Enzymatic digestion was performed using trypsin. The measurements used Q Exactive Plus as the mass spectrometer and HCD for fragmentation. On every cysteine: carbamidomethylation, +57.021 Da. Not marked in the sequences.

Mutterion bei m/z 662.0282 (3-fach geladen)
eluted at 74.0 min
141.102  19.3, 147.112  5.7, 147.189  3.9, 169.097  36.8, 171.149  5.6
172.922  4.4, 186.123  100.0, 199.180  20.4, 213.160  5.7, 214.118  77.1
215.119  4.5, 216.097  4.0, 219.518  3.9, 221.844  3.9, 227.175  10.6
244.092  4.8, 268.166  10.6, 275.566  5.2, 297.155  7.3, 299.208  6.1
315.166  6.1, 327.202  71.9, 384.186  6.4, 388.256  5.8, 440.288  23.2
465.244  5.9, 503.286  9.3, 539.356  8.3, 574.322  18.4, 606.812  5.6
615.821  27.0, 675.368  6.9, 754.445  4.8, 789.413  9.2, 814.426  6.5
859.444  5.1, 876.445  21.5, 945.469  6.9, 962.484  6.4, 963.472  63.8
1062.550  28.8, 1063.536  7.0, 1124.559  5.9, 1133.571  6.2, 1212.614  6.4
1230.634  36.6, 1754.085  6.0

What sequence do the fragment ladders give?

For the precursor at m/z 662.0282 in charge state 3+, the neutral mass is 1983.063 Da.

y ions in order from the C-terminus, measured from water plus a proton (19.018):
y1 147.112: +128.094 = K
y3 388.256: +241.144 = a mass that would fit L/I + Q
y4 503.286: +115.030 = a gap consistent with D
y5 574.322: +71.036 = A
y6 675.368: +101.046 = T
y7 789.413: +114.045 = N
y8 876.445: +87.032 = S
y9 963.472: +87.027 = S
y10 1062.550: +99.078 = V
y11 1133.571: +71.021 = A
y12 1230.634: +97.063 = P
Subtracting the last y ion from MH+: 753.44 = a gap (residues unknown)

From the N-terminus, the b series, with one proton (1.007) as its origin:
b2 214.118: +213.111 = a mass that would fit G + R, or N + V
b3 327.202: +113.084 = L/I
b4 440.288: +113.086 = L/I
b5 539.356: +99.068 = V
b? 754.445: +215.089 = a mass that would fit N + T, or Q + S

The steps fix <213.111>LLV<215.089>PAVSSNTA<115.030><241.144>K, where a mass stands for residues that they leave open. Read L as L or I.

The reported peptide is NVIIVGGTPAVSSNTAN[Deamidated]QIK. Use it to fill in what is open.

213.111 = NV (calculated 213.111)
215.089 = GGT (calculated 215.091)
115.030 = N[Deamidated] (calculated 115.027)
241.144 = QI (calculated 241.143)
Total: 1983.064 Da calculated, 1983.063 Da from the precursor.

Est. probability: 98%
Interpreted peaks:
internal PA-CO: 141.102
y_1: 147.112
internal PA: 169.097
a_2: 186.123
internal II-CO: 199.180
internal VI: 213.160
b_2: 214.118
internal NT: 216.097
internal II: 227.175
internal N[Deamidated]Q: 244.092
internal PAV: 268.166
a_3: 299.208
internal VGGT: 315.166
b_3: 327.202
y_3: 388.256
b_4: 440.288
y_4: 503.286
b_5: 539.356
y_5: 574.322
y_12-H2O++: 606.812
y_12++: 615.821
y_6: 675.368
b_8: 754.445
y_7: 789.413
y_8: 876.445
y_9-H2O: 945.469
y_9: 963.472
y_10: 1062.550
y_11: 1133.571
y_12-H2O: 1212.614
y_12: 1230.634